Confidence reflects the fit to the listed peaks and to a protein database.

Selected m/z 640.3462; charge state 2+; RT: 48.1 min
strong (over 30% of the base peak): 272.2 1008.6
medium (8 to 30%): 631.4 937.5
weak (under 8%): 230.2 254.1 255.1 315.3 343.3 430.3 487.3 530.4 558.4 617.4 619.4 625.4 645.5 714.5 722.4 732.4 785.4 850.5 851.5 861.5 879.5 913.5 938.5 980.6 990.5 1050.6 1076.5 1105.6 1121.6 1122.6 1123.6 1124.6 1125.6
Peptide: (tmt)-ISGASSFEPR
Confidence: 99%
Competing matches: none close
Modifications: a TMT 6/10/11-plex tag on the N-terminus
Theoretical neutral mass: 1278.6771 Da
Error: +0.6 ppm
Intensity explained: 82%
Cleavages seen: 8 of 9
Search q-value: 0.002
From protein: ATP-dependent RNA helicase DDX50 (DDX50, Q9BQ39)
Species: Homo sapiens
Residues whose order the peaks leave open: G3-A4
Fragment assignments: 255.1 y2-NH3; 272.2 y2; 315.3 a1; 343.3 b1; 430.3 b2; 558.4 b4; 631.4 p-H2O(2+); 645.5 b5; 714.5 b6-H2O; 722.4 y6; 732.4 b6; 850.5 y8; 861.5 b7-H2O; 879.5 b7; 937.5 y9; 938.5 y9 isotope; 980.6 a8; 990.5 b8-H2O; 1008.6 b8; 1105.6 b9

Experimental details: Sample: Homo sapiens. Sample conditions: run type: fraction series; strain: Jurkat; material: cells; health: T-cell acute lymphoblastic leukemia cell line; time: 4 hours; tmt channels: vehicle (DMSO) x3, ALV1 1 µM, ALV2 1 µM; fraction: 10. Digest: trypsin. The instrument in this experiment was Orbitrap Fusion Lumos; ions were fragmented by CID. Fragment tolerance: 0.5 m/z.